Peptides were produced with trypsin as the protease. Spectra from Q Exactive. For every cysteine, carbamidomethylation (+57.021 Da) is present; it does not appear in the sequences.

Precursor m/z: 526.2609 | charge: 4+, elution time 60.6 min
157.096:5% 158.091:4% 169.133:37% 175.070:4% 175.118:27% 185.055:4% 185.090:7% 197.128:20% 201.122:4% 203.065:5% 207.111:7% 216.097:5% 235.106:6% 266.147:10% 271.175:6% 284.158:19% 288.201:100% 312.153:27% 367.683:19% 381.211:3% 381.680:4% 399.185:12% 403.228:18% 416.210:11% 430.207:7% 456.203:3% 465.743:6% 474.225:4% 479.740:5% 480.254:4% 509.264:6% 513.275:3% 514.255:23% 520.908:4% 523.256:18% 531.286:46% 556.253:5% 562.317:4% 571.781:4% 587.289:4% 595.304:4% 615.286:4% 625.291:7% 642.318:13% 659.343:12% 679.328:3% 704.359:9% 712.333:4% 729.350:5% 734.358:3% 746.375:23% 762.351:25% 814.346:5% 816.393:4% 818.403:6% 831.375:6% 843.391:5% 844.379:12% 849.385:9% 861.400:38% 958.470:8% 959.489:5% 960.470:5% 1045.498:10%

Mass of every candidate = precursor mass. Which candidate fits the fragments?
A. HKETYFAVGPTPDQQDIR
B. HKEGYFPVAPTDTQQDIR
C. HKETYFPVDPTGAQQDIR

Option B. The b and y ion matches total 6 for A, 12 for B and 6 for C.

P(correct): 99%
Marked peaks: {"175.12": "y1 +R", "288.20": "y2 +I", "403.23": "y3 +D", "531.29": "y4 +Q", "266.15": "y4 2+", "659.34": "y5 +Q", "615.29": "b5", "762.35": "b6 +F", "381.68": "b6 2+", "430.21": "b7 2+ +P", "958.47": "b8 +V", "479.74": "b8 2+", "158.09": "y1-NH3", "271.18": "y2-NH3", "513.28": "y4-H2O", "514.26": "y4-NH3", "642.32": "y5-NH3", "587.29": "a5", "734.36": "a6", "169.13": "internal PV-CO", "197.13": "internal PV"}